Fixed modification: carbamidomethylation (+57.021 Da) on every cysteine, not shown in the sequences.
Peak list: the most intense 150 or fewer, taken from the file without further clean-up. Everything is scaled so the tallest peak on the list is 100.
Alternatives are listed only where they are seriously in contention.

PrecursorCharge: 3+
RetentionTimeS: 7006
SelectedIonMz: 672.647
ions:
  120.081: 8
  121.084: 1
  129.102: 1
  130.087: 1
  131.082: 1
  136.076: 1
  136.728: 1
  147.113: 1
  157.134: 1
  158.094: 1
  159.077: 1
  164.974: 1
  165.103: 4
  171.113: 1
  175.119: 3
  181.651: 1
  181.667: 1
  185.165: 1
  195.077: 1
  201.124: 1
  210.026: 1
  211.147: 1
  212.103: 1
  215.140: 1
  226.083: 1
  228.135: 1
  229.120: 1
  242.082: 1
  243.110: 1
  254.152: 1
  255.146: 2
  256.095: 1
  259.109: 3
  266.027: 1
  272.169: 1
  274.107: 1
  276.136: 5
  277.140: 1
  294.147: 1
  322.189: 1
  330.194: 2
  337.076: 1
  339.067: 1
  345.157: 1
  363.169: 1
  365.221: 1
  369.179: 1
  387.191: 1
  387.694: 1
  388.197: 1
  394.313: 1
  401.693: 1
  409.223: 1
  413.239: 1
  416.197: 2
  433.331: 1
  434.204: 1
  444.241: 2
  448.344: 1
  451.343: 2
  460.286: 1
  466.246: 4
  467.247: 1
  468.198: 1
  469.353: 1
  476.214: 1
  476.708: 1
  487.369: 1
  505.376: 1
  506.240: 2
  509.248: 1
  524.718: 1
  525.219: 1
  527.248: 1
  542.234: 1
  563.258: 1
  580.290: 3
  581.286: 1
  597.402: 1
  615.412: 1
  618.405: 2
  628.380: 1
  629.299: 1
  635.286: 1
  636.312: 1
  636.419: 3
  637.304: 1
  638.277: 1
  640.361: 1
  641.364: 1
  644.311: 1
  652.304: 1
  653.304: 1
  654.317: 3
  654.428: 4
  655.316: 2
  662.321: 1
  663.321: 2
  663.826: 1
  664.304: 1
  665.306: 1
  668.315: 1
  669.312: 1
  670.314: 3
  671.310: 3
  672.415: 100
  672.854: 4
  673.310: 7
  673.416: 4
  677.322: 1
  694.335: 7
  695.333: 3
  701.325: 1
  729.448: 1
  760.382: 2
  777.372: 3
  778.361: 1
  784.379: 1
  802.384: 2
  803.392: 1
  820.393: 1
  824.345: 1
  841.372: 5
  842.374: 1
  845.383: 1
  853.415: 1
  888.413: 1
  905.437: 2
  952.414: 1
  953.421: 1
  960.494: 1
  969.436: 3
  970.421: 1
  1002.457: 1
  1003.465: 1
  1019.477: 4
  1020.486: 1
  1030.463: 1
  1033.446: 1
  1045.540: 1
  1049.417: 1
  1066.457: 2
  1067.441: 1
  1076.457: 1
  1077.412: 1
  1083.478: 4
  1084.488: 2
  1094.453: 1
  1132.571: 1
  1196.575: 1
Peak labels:
ion	m/z
y1	175.119
y2	322.189
y3	409.223
y4	466.246
y5	580.290
y6	694.335
y7	841.372
y8	969.436
y9	1083.478
y9^2+	542.234
y10	1196.575
b2	276.136
b3	363.169
b4	434.204
b6	662.321
b8	820.393
y1-17	158.094
y5-17	563.258
y7-64	777.372
y7-17	824.345
y8-64	905.437
y8-17	952.414
y8-18^2+	476.214
y8-17^2+	476.708
y9-64	1019.477
y9-17	1066.457
b2-17	259.109
b3-18	345.157
b4-18	416.197
b6-18	644.311
b7-18	701.325
b8-18	802.384
DGT-18 internal	256.095
DGT internal	274.107
SALD internal	387.191
Imm-F	120.081
Imm-F iso1	121.084
b2 iso1	277.140
y4 iso1	467.247
y6 iso1	695.333
b8-18 iso1	803.392
y7 iso1	842.374
y8-17 iso1	953.421
y9-64 iso1	1020.486
y9 iso1	1084.488
Candidates, best first:
1. FQSALDGTLNQM(ox)NNGSFR	99%
Modified residues: oxidation on M12; Backbone bonds with an ion: 14 of 17; Source protein: ESX-1 secretion-associated protein EspL (espL, P9WJB9); Location: 20-37; Taxon: Mycobacterium tuberculosis; Order taken from the database: F1-Q2, L5-D6, G7-T8

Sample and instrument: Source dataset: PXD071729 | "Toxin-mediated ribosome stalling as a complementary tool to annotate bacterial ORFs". Taxon: Mycobacterium tuberculosis H37Rv. Protease: trypsin. The instrument used was Orbitrap Eclipse.